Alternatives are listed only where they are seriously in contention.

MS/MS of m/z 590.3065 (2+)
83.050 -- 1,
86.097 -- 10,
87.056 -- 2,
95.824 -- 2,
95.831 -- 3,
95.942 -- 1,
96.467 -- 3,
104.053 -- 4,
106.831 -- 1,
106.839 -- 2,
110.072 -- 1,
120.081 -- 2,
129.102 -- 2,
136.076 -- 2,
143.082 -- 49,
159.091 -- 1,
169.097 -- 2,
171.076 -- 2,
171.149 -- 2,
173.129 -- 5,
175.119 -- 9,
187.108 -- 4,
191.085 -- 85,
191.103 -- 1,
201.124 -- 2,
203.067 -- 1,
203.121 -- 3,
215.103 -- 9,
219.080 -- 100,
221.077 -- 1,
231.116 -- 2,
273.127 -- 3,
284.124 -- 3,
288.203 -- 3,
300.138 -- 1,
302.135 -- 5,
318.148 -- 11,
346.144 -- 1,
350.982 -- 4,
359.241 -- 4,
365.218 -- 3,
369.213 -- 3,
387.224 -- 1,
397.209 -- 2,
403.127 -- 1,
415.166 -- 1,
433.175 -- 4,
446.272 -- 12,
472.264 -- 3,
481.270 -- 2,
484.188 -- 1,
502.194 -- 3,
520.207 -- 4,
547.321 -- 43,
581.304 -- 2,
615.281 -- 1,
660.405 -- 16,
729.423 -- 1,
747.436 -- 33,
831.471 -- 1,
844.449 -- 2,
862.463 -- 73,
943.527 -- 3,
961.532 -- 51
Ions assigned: 175.119: y1 | 288.203: y2 | 359.241: y3 | 446.272: y4 | 547.321: y5 | 660.405: y6 | 747.436: y7 | 862.463: y8 | 961.532: y9 | 481.270: y9++ | 219.080: b2 | 318.148: b3 | 433.175: b4 | 520.207: b5 | 729.423: y7-H2O | 365.218: y7-H2O++ | 844.449: y8-H2O | 943.527: y9-H2O | 472.264: y9-H2O++ | 300.138: b3-H2O | 415.166: b4-H2O | 502.194: b5-H2O | 615.281: b6-H2O | 191.085: a2 | 581.304: prec-H2O++ | 173.129: SI-CO internal | 187.108: VD-CO internal | 201.124: SI internal | 203.067: DS internal | 203.121: MV-CO internal | 215.103: VD internal | 231.116: MV internal | 284.124: VDS-H2O internal | 302.135: VDS internal | 346.144: MVD internal | 86.097: imm. L/I | 104.053: imm. M
Candidate: SMVDSITSALR
Reliability: 0.99
Mods: none
Explained intensity: 84%
Protein match: Uncharacterized protein (WBGene00103107, A0A454XRW9)
Protein positions: 677-687
Protein's organism: Pristionchus pacificus
Observed mass: 1178.598 Da

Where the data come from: Species in the dataset: Caenorhabditis briggsae and Pristionchus pacificus. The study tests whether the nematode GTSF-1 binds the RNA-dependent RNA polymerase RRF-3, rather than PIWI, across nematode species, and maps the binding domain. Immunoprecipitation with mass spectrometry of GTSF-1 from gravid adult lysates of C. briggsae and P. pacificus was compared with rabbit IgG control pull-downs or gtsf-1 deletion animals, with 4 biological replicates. Conditions of this sample: material: whole animals (gravid adults); genotype: wild type; treatment: IgG control (rabbit IgG); time: adult; extract: immunoprecipitation. For digestion, trypsin was used. The peptide ions were fragmented by HCD; the mass spectrometer was Q Exactive Plus.